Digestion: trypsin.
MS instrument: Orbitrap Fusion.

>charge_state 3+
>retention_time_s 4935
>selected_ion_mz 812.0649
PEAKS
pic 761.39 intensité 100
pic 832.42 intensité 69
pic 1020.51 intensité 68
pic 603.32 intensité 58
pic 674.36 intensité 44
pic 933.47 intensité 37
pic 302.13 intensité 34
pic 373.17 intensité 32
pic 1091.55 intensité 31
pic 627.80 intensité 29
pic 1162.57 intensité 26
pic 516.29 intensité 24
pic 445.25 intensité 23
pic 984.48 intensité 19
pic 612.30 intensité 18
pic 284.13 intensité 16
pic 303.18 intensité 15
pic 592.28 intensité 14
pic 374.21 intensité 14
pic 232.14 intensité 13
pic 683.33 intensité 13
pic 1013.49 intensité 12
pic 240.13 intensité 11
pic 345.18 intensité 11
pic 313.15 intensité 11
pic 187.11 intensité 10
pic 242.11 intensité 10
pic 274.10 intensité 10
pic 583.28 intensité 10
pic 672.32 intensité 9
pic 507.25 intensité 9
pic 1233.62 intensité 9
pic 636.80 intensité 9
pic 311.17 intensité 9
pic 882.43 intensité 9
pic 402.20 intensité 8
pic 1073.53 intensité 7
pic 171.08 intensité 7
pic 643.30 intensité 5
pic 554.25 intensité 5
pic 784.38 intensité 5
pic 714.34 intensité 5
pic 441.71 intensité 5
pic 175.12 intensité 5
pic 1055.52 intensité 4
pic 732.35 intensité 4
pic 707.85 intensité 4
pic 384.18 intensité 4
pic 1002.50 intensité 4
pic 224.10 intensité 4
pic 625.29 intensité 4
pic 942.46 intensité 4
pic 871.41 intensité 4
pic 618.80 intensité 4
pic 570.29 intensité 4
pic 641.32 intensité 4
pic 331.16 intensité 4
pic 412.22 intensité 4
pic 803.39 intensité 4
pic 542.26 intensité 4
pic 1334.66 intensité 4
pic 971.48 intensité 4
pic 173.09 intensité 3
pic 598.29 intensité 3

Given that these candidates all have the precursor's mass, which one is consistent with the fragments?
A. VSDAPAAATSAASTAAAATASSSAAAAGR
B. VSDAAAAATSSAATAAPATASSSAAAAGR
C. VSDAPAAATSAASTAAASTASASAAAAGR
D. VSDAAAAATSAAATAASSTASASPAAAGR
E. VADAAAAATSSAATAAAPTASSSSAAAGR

The answer is C. The matched b and y ions number 21 for A, 11 for B, 25 for C, 8 for D and 8 for E.

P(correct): 0.99
Peak labels:
175.12 y1 +R
232.14 y2 +G
303.18 y3 +A
374.21 y4 +A
445.25 y5 +A
516.29 y6 +A
603.32 y7 +S
674.36 y8 +A
761.39 y9 +S
832.42 y10 +A
933.47 y11 +T
1020.51 y12 +S
1091.55 y13 +A
1162.57 y14 +A
1233.62 y15 +A
1334.66 y16 +T
187.11 b2 +VS
302.13 b3 +D
373.17 b4 +A
612.30 b7 +PAA
683.33 b8 +A
784.38 b9 +T
871.41 b10 +S
942.46 b11 +A
1013.49 b12 +A
1002.50 y12-H2O
1073.53 y13-H2O
284.13 b3-H2O
345.18 a4
173.09 int(AT)
240.13 int(APA)
274.10 int(SDA)
311.17 int(APAA)
331.16 int(AATS)
412.22 int(PAAAT)